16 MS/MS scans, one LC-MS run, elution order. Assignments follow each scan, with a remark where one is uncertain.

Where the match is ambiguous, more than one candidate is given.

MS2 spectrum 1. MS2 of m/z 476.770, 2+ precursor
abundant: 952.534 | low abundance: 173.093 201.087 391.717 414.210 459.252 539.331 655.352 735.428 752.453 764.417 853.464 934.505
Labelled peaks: 539.331 y5, 752.453 y7, 201.087 b2, 414.210 b4, 764.417 b7, 735.428 y7-NH3, 173.093 a2, 952.534 precursor
Match: AEGRPPRAV (0.90)
Protein match: Rho guanine nucleotide exchange factor 40 (ARHGEF40, Q8TER5)
Taxon: Homo sapiens
Order taken from the database: A1-E2, G3-R4, P5-R7, A8-V9

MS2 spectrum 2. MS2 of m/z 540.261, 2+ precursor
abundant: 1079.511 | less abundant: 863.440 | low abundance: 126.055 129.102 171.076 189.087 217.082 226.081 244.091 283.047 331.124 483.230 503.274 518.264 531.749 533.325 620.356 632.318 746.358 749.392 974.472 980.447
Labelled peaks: 533.325 y4, 620.356 y5, 749.392 y6, 863.440 y7, 217.082 b2, 331.124 b3, 974.472 y8-H2O, 189.087 a2, 531.749 precursor-NH3²⁺, 1079.511 precursor, 503.274 int. SMRK
Match: SENESMRKV (0.99)
Protein match: FH2 domain-containing protein 1 (FHDC1, Q9C0D6)
Taxon: Homo sapiens
Order taken from the database: S1-E2, M6-V9

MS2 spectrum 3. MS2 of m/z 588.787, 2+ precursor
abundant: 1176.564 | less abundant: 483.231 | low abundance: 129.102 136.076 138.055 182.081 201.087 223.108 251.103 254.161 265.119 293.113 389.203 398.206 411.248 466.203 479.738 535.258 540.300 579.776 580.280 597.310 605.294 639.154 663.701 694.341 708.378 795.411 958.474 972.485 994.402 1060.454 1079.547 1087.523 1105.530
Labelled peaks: 694.341 y6, 254.161 b2, 483.231 b4, 580.280 b5, 708.378 b6, 795.411 b7, 398.206 b7²⁺, 958.474 b8, 479.738 b8²⁺, 1087.523 b9, 201.087 y2-H2O, 466.203 b4-NH3, 389.203 b7-H2O²⁺, 535.258 b9-H2O²⁺, 579.776 precursor-H2O²⁺, 1176.564 precursor, 605.294 int. PKSYE, 136.076 Imm-Y
Match: RPNDPKSYEA (0.99)
Protein match: Sodium/potassium-transporting ATPase subunit beta-1 (ATP1B1, P05026)
Taxon: Homo sapiens
Order taken from the database: R1-P2, N3-D4

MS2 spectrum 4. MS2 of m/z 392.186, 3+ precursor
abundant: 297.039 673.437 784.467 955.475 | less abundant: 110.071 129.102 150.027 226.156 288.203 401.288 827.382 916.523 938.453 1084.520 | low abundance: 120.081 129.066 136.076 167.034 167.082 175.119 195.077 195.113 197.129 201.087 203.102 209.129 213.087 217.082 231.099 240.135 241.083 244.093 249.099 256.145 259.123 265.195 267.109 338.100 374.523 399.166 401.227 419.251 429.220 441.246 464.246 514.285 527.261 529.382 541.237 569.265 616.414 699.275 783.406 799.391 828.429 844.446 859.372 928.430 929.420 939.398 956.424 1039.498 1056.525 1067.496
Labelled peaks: 231.099 b2, 249.099 b4²⁺, 699.275 b6, 827.382 b7, 213.087 b2-H2O, 203.102 a2, 110.071 Imm-H
Match: TEHEMAKSEI (0.80)
Probable co-eluting peptide: EEDQGSKLIR (3+), giving 175.119 y1, 288.203 y2, 401.288 y3, 529.382 y4, 616.414 y5, 673.437 y6, 916.523 y8

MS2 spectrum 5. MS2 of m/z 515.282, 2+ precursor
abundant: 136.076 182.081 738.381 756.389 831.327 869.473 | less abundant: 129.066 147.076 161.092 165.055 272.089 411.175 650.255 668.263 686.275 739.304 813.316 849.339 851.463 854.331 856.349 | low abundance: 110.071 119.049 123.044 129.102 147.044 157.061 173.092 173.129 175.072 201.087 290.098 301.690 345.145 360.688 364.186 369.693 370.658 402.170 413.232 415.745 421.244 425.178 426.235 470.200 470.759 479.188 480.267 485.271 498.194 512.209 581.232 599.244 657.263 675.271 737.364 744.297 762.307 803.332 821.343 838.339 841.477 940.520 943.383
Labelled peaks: 161.092 y2, 485.271 b5, 756.389 b8, 869.473 b9, 470.759 b10²⁺, 738.381 b8-H2O, 369.693 b8-H2O²⁺, 851.463 b9-H2O, 426.235 b9-H2O²⁺, 841.477 a9
Match: KPTASPSSIAA (0.90)
Protein match: Zinc finger RNA-binding protein (ZFR, Q96KR1)
Taxon: Homo sapiens
Order taken from the database: K1-S5, P6-S8
Probable co-eluting peptide: SSDAHTSYY (2+), giving 175.072 b2, 182.081 y1, 290.098 b3, 345.145 y2, 498.194 b5, 599.244 b6, 686.275 b7, 849.339 b8, 856.349 y7, 943.383 y8

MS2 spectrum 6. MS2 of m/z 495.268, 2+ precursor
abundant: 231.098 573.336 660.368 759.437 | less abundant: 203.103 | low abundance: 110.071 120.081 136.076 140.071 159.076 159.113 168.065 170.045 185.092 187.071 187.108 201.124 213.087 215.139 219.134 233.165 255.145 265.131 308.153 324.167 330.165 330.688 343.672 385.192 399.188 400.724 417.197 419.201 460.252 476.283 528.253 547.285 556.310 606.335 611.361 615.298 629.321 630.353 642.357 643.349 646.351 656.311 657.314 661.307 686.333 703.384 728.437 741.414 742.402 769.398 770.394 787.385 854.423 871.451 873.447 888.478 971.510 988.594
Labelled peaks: 476.283 y4, 573.336 y5, 660.368 y6, 330.688 y6²⁺, 759.437 y7, 888.478 y8, 231.098 b2, 330.165 b3, 417.197 b4, 215.139 y2-H2O, 556.310 y5-NH3, 642.357 y6-H2O, 871.451 y8-NH3, 213.087 b2-H2O, 399.188 b4-H2O, 203.103 a2, 159.113 int. VS-CO, 185.092 int. SP, 187.108 int. VS
Match: TEVSPSRTI (0.99)
Protein match: Plakophilin-3 (PKP3, Q9Y446)
Taxon: Homo sapiens
Order taken from the database: S6-I9

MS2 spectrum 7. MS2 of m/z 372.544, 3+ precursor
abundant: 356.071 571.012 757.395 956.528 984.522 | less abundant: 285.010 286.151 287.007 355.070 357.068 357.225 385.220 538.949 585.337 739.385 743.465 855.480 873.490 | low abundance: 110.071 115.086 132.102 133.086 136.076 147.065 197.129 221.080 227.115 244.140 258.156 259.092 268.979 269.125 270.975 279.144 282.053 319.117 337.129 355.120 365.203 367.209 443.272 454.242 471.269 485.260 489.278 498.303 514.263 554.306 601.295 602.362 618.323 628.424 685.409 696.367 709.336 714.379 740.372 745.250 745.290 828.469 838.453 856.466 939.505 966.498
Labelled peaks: 132.102 y1, 602.362 y5, 286.151 b2, 385.220 b3, 514.263 b4, 601.295 b5, 757.395 b6, 856.466 b7, 984.522 b8, 498.303 y4-NH3, 585.337 y5-NH3, 714.379 y6-NH3, 269.125 b2-NH3, 367.209 b3-H2O, 739.385 b6-H2O, 740.372 b6-NH3, 838.453 b7-H2O, 258.156 a2, 357.225 a3, 828.469 a7, 956.528 a8, 471.269 int. SRVQ
Match: REVESRVQI (0.99)
Protein match: Butyrophilin-like protein 8 (BTNL8, Q6UX41)
Taxon: Homo sapiens
Order taken from the database: R1-E2

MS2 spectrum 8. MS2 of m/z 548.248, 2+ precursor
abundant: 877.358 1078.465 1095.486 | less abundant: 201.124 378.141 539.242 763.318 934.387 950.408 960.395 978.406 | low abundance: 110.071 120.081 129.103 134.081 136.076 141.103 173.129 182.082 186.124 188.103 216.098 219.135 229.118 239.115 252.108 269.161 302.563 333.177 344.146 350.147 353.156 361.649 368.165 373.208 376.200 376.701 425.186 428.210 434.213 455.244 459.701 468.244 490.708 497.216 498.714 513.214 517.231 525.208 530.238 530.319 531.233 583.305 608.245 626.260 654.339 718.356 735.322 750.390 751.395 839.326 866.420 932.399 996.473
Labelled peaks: 219.135 y2, 333.177 y3, 718.356 y6, 428.210 y7²⁺, 378.141 b3, 525.208 b4, 626.260 b5, 763.318 b6, 877.358 b7, 978.406 b8, 201.124 y2-H2O, 608.245 b5-H2O, 960.395 b8-H2O, 350.147 a3, 497.216 a4, 735.322 a6, 950.408 a8, 539.242 precursor-H2O²⁺, 1095.486 precursor, 353.156 int. THN, 110.071 Imm-H, 120.081 Imm-F
Match: [-17.0265]-QEHFTHNTV (0.99)
Protein match: Protein phosphatase 3 catalytic subunit alpha (PPP3CA, Q08209)
Taxon: Homo sapiens
Order taken from the database: Q1-E2

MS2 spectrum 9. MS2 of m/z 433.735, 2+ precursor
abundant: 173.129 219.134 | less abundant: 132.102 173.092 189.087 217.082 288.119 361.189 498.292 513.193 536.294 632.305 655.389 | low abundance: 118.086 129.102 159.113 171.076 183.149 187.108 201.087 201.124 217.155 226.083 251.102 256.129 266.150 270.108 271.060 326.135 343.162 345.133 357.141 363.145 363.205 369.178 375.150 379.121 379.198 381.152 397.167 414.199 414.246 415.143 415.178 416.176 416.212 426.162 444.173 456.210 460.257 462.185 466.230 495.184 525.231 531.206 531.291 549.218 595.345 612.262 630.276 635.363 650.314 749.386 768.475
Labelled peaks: 118.086 y1, 217.155 y2, 498.292 y5, 595.345 y6, 201.087 b2, 369.178 b4, 466.230 b5, 650.314 b7, 749.386 b8, 632.305 b7-H2O, 173.092 a2
Match: AEAPPPSVV (0.99)
Protein match: Probable ATP-dependent RNA helicase DDX17 (DDX17, Q92841)
Taxon: Homo sapiens
Order taken from the database: A1-E2, P6-S7
Probable co-eluting peptide: SEASSSVSI (2+), giving 132.102 y1, 217.082 b2, 219.134 y2, 288.119 b3, 375.150 b4, 462.185 b5, 549.218 b6

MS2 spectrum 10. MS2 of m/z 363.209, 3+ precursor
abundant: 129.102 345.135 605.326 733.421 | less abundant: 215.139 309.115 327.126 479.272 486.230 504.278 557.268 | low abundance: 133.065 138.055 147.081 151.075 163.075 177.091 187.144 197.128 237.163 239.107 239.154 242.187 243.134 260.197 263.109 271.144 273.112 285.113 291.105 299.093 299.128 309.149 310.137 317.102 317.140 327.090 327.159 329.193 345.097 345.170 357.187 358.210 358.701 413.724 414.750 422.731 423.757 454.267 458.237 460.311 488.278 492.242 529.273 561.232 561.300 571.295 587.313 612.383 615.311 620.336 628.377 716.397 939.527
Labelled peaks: 260.197 y2, 187.144 y3²⁺, 460.311 y4, 357.187 b3, 486.230 b4, 557.268 b5, 242.187 y2-H2O, 329.193 a3, 458.237 a4, 529.273 a5
Match: REAEAASIKI (0.90)
Protein match: Vinculin (VCL, P18206)
Taxon: Homo sapiens
Order taken from the database: R1-A3, K9-I10

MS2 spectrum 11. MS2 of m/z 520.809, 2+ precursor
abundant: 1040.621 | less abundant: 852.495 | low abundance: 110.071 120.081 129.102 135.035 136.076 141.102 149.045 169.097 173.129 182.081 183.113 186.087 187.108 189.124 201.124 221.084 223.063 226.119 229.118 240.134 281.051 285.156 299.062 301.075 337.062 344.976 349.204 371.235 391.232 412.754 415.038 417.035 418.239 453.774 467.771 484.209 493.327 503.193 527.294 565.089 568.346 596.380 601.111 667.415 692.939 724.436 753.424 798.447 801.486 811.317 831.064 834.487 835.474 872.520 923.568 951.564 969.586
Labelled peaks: 189.124 y2, 801.486 y8, 872.520 y9, 169.097 b2, 240.134 b3, 568.346 b6, 667.415 b7, 724.436 b8, 852.495 b9, 951.564 b10, 834.487 b9-H2O, 835.474 b9-NH3, 418.239 b9-NH3²⁺, 467.771 b10-NH3²⁺, 141.102 a2, 923.568 a10, 285.156 int. VGQ, 596.380 int. PAKSLV
Match: APAKSLVGQVA (0.99)
Protein match: Probable ATP-dependent RNA helicase DDX60-like (DDX60L, Q5H9U9)
Taxon: Homo sapiens
Order taken from the database: A1-P2, K4-L6

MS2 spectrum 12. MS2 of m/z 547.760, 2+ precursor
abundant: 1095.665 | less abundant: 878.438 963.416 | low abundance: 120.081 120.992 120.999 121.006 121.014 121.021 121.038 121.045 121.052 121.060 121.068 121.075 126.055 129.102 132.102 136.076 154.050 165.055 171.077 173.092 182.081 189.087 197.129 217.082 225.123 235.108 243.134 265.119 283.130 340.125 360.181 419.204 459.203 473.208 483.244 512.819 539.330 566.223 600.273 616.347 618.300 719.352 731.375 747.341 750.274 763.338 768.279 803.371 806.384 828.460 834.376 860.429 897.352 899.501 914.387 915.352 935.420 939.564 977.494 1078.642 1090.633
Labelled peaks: 132.102 y1, 616.347 y5, 731.375 y6, 878.438 y7, 217.082 b2, 763.338 b6, 834.376 b7, 963.416 b8, 243.134 y2-H2O, 860.429 y7-H2O, 473.208 b8-H2O²⁺, 189.087 a2, 806.384 a7, 935.420 a8, 419.204 int. FDR, 120.081 Imm-F
Match: SEFDRQAEI (0.99)
Protein match: Endophilin-B1 (SH3GLB1, Q9Y371)
Taxon: Homo sapiens
Order taken from the database: S1-E2, R5-Q6
Probable co-eluting peptide: HSDPESDFY (2+), giving 182.081 y1, 340.125 b3, 566.223 b5, 768.279 b7, 915.352 b8

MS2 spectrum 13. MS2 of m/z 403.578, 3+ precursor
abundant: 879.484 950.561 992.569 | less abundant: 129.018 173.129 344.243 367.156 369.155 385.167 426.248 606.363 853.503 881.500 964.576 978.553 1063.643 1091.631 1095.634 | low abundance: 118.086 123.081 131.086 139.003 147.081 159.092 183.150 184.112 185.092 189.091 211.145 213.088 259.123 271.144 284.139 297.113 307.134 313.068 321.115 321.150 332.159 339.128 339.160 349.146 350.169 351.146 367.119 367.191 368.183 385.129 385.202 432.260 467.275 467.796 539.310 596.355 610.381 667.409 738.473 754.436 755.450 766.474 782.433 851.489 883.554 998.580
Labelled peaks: 118.086 y1, 755.450 y6, 883.554 y7, 998.580 y8, 1095.634 y9, 211.145 b2, 992.569 b8, 1091.631 b9, 539.310 y9-H2O²⁺, 183.150 a2, 964.576 a8, 1063.643 a9, 159.092 Imm-W
Match: LPDKVRPWVV (0.99)
Protein match: Zinc finger and SCAN domain-containing protein 18 (ZSCAN18, Q8TBC5)
Taxon: Homo sapiens
Order taken from the database: V5-W8

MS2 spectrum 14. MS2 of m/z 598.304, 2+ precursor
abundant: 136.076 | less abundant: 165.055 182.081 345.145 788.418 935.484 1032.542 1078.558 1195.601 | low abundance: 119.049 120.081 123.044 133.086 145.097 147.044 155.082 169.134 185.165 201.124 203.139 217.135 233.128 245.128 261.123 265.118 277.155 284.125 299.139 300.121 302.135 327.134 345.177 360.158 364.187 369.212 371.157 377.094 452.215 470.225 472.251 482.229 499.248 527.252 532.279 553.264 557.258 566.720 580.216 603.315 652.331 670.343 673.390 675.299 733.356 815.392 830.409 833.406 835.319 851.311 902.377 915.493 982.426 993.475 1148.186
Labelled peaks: 203.139 y2, 673.390 y7, 788.418 y8, 935.484 y9, 1032.542 y10, 261.123 b2, 993.475 b9, 233.128 a2, 1195.601 precursor, 360.158 int. PFD, 120.081 Imm-F, 136.076 Imm-Y
Match: YPFDGKDGLLA (0.99)
Order taken from the database: G5-L9, L10-A11

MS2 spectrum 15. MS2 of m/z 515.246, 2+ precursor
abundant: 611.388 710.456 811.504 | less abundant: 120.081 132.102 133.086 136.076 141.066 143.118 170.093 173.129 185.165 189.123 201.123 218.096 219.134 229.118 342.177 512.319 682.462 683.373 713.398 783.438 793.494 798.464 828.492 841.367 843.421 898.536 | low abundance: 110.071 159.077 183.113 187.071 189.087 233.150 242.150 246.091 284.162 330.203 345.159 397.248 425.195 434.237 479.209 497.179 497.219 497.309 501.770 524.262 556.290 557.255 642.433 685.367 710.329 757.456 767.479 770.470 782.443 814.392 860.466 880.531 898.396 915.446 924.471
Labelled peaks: 132.102 y1, 189.123 y2, 556.290 y5, 843.421 y7, 187.071 b2, 710.329 b6, 841.367 b7, 898.396 b8, 159.077 a2, 110.071 Imm-H
Match: GETWHVMGI (0.90)
Protein match: D-3-phosphoglycerate dehydrogenase (PHGDH, O43175)
Taxon: Homo sapiens
Order taken from the database: G1-E2, T3-W4, H5-V6
Probable co-eluting peptide: NMVDIIHSV (2+), giving 246.091 b2, 342.177 y3, 345.159 b3, 683.373 y6, 782.443 y7

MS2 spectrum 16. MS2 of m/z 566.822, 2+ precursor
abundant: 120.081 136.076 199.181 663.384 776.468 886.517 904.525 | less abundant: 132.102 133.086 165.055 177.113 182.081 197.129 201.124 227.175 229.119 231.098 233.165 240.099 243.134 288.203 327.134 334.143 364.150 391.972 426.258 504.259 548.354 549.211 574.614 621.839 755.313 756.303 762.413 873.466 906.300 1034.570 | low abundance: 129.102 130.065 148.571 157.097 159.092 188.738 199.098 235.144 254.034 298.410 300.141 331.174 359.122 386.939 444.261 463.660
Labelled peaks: 132.102 y1, 288.203 y2, 548.354 y4, 663.384 y5, 776.468 y6, 904.525 y7, 229.119 b2, 886.517 y7-H2O, 201.124 a2, 120.081 Imm-F
Match: VEQLDFLRI (0.95)
Protein match: Phosphorylase b kinase regulatory subunit beta (PHKB, Q93100)
Taxon: Homo sapiens
Order taken from the database: V1-E2, F6-L7

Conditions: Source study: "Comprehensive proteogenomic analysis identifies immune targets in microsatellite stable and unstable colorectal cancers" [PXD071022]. The sample originates from Homo sapiens. A protease was not used on the sample before the peptides were measured. The mass spectrometer used for acquisition was Orbitrap Ascend.